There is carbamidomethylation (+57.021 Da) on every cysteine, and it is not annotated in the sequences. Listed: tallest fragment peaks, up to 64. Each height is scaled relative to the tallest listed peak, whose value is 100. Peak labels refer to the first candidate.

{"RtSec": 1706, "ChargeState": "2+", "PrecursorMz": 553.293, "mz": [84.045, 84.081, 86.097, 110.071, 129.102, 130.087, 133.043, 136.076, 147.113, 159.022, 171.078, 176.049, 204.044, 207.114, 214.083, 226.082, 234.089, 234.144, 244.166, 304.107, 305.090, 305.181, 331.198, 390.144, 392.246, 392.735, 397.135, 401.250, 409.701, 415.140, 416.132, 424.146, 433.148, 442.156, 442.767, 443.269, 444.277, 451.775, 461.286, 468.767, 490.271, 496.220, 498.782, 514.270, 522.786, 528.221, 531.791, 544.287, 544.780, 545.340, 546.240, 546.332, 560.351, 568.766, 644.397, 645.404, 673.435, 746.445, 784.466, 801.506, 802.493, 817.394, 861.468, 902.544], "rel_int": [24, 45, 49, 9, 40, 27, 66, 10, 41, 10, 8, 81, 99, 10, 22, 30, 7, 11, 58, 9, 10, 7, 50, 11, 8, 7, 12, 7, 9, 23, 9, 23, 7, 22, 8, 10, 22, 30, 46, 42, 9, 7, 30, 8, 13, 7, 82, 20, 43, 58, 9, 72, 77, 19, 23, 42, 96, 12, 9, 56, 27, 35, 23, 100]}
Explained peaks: 147.113 (y(1) +K); 234.144 (y(2) +S); 305.181 (y(3) +A); 461.286 (y(4) +R); 560.351 (y(5) +V); 673.435 (y(6) +L); 401.250 (y(7)++ +Q); 902.544 (y(8) +T); 451.775 (y(8)++); 204.044 (b(1) +(carb)-C); 305.090 (b(2) +T); 433.148 (b(3) +Q); 546.240 (b(4) +L); 129.102 (y(1)-H2O); 130.087 (y(1)-NH3); 443.269 (y(4)-H2O); 784.466 (y(7)-NH3); 392.246 (y(7)-H2O++); 392.735 (y(7)-NH3++); 442.767 (y(8)-H2O++); 415.140 (b(3)-H2O); 528.221 (b(4)-H2O); 176.049 (a(1)); 544.287 (p-H2O++); 544.780 (p-NH3++); 84.045 (imm. Q-NH3); 84.081 (imm. K-NH3); 86.097 (imm. L/I); 133.043 (imm. C(cam))
Sequences that fit:
  (carb)-CTQLVRASK (99%)
Modified residues: carbamylation on the N-terminus
Formula: C44H80N16O15S
Calculated mass: 1104.5710 Da
Bonds covered: 8 of 8
Neutral mass: 1104.571 Da
Order not shown by the fragments: none

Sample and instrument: The sample was taken from Homo sapiens. The sample: strain: U2OS; treatment: untreated; time: 0 h; extract: His10-SUMO-2 conjugate purification (denaturing). Protease used: trypsin. Ion dissociation was performed by HCD.